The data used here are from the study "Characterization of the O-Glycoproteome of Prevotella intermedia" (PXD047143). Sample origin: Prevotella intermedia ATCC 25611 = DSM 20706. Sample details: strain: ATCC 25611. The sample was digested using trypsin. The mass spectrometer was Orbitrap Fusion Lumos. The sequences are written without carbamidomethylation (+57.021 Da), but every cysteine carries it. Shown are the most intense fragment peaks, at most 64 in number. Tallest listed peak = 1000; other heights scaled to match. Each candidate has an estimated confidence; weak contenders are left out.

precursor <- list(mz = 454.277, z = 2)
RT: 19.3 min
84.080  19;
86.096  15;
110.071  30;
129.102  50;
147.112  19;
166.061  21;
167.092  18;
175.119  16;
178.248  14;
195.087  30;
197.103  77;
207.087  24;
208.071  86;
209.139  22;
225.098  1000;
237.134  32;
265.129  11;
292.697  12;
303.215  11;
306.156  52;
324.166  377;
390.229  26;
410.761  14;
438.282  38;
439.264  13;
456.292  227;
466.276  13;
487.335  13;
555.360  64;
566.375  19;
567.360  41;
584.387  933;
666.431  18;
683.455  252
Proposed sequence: SHVPALRK (99%)
Modified residues: none
Monoisotopic mass: 906.5399 Da
Share of listed intensity explained: 85%
Backbone bonds with an ion: 6 of 7
Stretches of unproven order: A5-L6
Fragment assignments: 147.112 -> y1; 303.215 -> y2; 487.335 -> y4; 584.387 -> y5; 292.697 -> y5++; 683.455 -> y6; 410.761 -> y7++; 225.098 -> b2; 324.166 -> b3; 129.102 -> y1-H2O; 567.360 -> y5-NH3; 666.431 -> y6-NH3; 207.087 -> b2-H2O; 306.156 -> b3-H2O; 197.103 -> a2; 209.139 -> internal-HV-CO; 237.134 -> internal-HV; 438.282 -> internal-PALR; 84.080 -> Imm-K-NH3; 86.096 -> Imm-L/I; 110.071 -> Imm-H